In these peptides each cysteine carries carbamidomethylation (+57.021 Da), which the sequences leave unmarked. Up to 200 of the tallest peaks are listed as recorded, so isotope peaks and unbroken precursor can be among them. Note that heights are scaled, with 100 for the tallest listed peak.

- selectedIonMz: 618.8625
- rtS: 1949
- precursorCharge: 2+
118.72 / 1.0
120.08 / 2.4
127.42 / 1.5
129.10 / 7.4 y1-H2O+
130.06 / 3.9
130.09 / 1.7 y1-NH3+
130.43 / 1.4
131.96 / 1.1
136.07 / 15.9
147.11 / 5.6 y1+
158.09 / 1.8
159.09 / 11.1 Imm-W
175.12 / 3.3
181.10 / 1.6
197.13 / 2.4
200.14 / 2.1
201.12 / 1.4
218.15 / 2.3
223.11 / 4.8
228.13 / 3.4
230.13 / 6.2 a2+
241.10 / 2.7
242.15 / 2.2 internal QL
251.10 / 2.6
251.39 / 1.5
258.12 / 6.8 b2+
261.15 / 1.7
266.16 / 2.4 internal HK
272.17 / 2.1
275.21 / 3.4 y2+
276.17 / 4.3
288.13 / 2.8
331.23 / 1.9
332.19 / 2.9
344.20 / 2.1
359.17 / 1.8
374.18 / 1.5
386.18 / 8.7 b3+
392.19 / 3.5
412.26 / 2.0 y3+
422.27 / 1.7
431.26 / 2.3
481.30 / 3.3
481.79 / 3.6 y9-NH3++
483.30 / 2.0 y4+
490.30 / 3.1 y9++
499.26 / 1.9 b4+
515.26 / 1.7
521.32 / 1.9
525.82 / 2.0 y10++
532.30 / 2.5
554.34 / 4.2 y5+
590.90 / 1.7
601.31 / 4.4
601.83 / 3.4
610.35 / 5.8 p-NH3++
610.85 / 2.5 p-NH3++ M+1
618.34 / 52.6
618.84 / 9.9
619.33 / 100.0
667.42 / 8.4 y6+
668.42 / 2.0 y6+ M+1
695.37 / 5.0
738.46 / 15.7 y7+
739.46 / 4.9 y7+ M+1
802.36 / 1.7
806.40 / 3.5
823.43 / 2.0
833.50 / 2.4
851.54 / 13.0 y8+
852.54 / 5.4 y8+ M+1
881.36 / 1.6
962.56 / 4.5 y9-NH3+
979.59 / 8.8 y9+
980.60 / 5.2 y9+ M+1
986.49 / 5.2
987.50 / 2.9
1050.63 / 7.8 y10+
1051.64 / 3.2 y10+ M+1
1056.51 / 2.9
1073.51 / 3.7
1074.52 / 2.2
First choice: WAQLAIAAHKK
How sure: 99%
Elemental formula: C58H93N17O13
Theoretical neutral mass: 1235.7139 Da
Precursor mass error: -2.8 ppm
Matched intensity: 35%
Cleavages seen: 10 of 10
Protein: Unconventional myosin-VIIa (MYO7A, Q13402)
Observed mass: 1235.710 Da
Stretches of unproven order: none
Likely interfering peptide: YSYQYTVANK (2+, m/z 618.80): 251.10 b2+, 261.15 y2+, 332.19 y3+, 431.26 y4+, 695.37 y6+, 823.43 y7+, 986.49 y8+

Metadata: Species of origin: Homo sapiens. Sample conditions: material: retinal pigment epithelium, organelle-enriched fraction; clinical group: early AMD (Minnesota Grading System stage 2). Enzymatic digestion was performed using trypsin. Recorded on Orbitrap Fusion Lumos.